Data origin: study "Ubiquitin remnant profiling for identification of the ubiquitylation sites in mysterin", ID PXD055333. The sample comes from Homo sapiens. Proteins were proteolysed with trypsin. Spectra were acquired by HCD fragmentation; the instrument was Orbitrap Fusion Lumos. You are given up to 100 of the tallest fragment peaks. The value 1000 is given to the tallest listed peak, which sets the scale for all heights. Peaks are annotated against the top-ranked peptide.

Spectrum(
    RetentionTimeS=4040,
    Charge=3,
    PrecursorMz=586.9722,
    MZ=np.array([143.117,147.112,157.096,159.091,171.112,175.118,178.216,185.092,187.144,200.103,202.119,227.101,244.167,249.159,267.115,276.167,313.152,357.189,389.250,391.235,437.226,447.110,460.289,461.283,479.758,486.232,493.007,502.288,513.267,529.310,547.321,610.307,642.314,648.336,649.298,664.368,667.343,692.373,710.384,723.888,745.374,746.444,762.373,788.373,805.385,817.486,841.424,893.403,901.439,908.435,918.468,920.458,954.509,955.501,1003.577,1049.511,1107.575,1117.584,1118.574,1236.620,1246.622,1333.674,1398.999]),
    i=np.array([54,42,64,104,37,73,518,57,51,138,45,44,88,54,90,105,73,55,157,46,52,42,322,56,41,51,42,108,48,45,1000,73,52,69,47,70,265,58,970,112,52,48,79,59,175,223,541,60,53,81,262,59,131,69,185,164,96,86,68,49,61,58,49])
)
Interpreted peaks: {"147.112": "y1", "664.368": "y4", "1107.575": "y8", "1236.620": "y9", "1333.674": "y10", "667.343": "y10²⁺", "723.888": "y11²⁺", "185.092": "b2", "313.152": "b3", "610.307": "y9-NH3²⁺", "157.096": "a2"}
Peptide: [+42.0106]-AAQIPESDQIK[+114.0429]QFK, about even or [+42.0106]-AAQIPESDQIKQFK[+114.0429], less likely
Protein: Mitochondrial import inner membrane translocase subunit Tim9 (TIMM9, Q9Y5J7) | Residues: 2-15 | Observed mass: 1757.895 Da